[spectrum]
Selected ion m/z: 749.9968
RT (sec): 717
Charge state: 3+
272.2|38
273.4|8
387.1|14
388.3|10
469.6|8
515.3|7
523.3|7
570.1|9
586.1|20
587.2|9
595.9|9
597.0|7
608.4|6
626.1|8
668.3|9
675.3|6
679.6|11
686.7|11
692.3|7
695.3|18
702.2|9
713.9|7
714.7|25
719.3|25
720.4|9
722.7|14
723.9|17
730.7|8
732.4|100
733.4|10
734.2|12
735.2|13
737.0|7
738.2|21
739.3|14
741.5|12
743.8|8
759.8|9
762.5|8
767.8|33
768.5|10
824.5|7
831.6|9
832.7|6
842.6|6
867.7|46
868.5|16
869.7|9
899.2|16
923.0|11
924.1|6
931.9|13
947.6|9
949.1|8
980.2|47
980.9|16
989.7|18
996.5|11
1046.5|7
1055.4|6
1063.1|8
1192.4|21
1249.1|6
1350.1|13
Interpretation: (tmt)-EEGGC(cam)GQDEGTGGAQAQDPR
Confidence: highly likely
Competing matches: -
Modifications: a TMT 6/10/11-plex tag on the N-terminus and carbamidomethylation on C5 | Calculated monoisotopic mass: 2246.9661 Da | Matched intensity: 41% | Bond coverage: 9 of 19 | Protein's organism: Mus musculus
Fragment matches: 272.2 is y2; 387.1 is y3; 515.3 is y4; 586.1 is y5; 842.6 is y8; 899.2 is y9; 743.8 is y15^2; 675.3 is b11^2; 732.4 is b13^2; 767.8 is b14^2; 867.7 is b16^2; 931.9 is b17^2; 980.2 is b18-H2O^2; 734.2 is a5; 587.2 is y5 iso1

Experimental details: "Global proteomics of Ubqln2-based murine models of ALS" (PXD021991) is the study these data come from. The study covers Homo sapiens and Mus musculus. Conditions of this sample: material: hippocampus; tmt channels: Ubqln2 knockout and wild type littermates mixed; method: TMT10-plex SPS-MS3, Orbitrap Fusion; fraction: 3. Proteins were proteolysed with trypsin. MS/MS fragmentation: CID. The fragment scans are low resolution (about ±0.5 m/z).